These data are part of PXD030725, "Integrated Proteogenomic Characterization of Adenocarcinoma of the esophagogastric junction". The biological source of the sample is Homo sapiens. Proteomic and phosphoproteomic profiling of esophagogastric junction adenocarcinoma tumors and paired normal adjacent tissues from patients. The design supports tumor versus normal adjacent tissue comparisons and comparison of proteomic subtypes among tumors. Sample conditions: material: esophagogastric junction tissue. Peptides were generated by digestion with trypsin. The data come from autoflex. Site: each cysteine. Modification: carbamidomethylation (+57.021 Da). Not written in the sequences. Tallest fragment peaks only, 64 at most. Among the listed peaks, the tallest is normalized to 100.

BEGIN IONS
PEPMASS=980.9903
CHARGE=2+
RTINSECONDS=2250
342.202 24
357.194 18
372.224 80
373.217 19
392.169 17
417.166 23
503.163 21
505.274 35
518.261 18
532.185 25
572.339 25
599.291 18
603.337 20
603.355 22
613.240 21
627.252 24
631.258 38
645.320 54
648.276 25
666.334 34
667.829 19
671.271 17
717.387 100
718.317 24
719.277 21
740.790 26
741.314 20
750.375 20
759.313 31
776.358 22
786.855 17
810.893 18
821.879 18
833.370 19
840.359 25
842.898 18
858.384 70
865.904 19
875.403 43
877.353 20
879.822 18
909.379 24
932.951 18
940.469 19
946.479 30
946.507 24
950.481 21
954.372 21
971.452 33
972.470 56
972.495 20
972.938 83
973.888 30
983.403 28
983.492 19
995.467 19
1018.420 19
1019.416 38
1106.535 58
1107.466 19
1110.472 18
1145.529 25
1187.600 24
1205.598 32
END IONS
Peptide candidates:
1. VLEGM[Oxidation]VEENQVNVEVTR: 90%
Modifications: oxidation on M5 | Elemental formula: C81H137N23O31S | Calculated mass: 1959.9572 Da | Matched intensity: 18% | Bonds covered: 6 of 16 | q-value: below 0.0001 | Observed mass: 1959.966 Da | Residues the ladder does not order: V1-E3, G4-V6, E8-Q10, V13-R17
What each peak is: 342.202 -> b3, 603.337 -> y5, 645.320 -> b6, 717.387 -> y6, 865.904 -> y15-H2O^2+, 972.470 -> prec-NH3^2+, 1145.529 -> b10, 1187.600 -> y10